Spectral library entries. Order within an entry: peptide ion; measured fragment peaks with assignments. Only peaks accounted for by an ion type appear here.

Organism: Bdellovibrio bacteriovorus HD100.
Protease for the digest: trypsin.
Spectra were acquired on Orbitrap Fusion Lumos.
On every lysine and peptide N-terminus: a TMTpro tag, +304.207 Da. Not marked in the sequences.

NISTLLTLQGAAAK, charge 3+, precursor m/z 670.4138
215.138 14 int TL
242.149 6 int LQ
299.170 7 int LQG
305.214 13 cleaved tag
419.256 23 b1
451.319 100 y1
515.315 36 b2-NH3
522.356 93 y2
532.340 26 b2
593.392 62 y3
619.373 25 b3
664.432 24 y4
702.410 63 b4-H2O
720.419 94 b4
721.451 86 y5
805.508 9 a5
815.494 12 b5-H2O
832.482 18 y6-NH3
833.502 95 b5
849.509 23 y6
946.588 38 b6
1029.624 45 b7-H2O
1047.634 24 b7
Match probability: 0.99

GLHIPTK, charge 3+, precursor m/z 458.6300
110.071 48 H immonium
305.213 6 cleaved tag
306.693 35 b3++
325.214 14 y3++
362.236 18 b1
447.324 17 a2
451.319 27 y1
475.319 100 b2
534.357 2 y2-H2O
552.367 32 y2
584.382 17 a3
612.378 46 b3
631.412 2 y3-H2O
649.420 47 y3
697.469 4 a4
725.463 3 b4
Match probability: 0.99

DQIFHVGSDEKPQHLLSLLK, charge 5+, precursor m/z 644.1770
110.071 65 H immonium
120.080 13 F immonium
201.123 3 int LS
226.118 5 int PQ
251.150 4 int HL
305.213 14 cleaved tag
363.177 7 int PQH
420.242 13 b1
451.319 70 y1
473.258 46 b5++
522.793 19 b6++
548.298 29 b2
564.404 56 y2
585.818 13 b8-H2O++
622.338 100 b11+++
661.383 33 b3
697.375 79 b13+++
716.853 9 b10++
743.062 21 b14+++
764.517 52 y4
808.449 49 b4
877.603 27 y5
933.003 7 b11++
945.512 7 b5
990.689 8 y6
Match probability: 0.99

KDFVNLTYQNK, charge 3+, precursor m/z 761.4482
305.215 22 cleaved tag
426.774 58 b2++
451.320 56 y1
500.311 17 b3++
549.846 32 b4++
565.362 36 y2
606.864 100 b5++
663.407 54 b6++
676.395 17 y3-NH3
693.422 27 y3
704.925 33 b7-H2O++
713.930 37 b7++
755.776 20 parent-NH3+++
852.539 6 b2
856.489 41 y4
859.485 7 b9++
957.531 26 y5
999.618 10 b3
1052.603 9 y6-H2O
1070.615 8 y6
1184.651 15 y7
1212.723 12 b5
1283.734 6 y8
1430.796 10 y9
Match probability: 0.99

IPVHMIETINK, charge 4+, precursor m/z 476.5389
110.071 21 H immonium
269.106 3 int HM
305.214 12 cleaved tag
376.242 100 b4++
390.303 2 a1
418.298 18 b1
441.762 51 b5++
451.319 22 y1
498.305 17 b6++
548.336 10 y2-NH3
562.826 27 b7++
565.362 38 y2
586.425 4 a3
604.344 20 b8-H2O++
613.349 6 b8++
614.419 51 b3
707.352 1 int PVHMIE
723.480 1 a4
751.478 7 b4
882.517 2 b5
Match probability: 0.99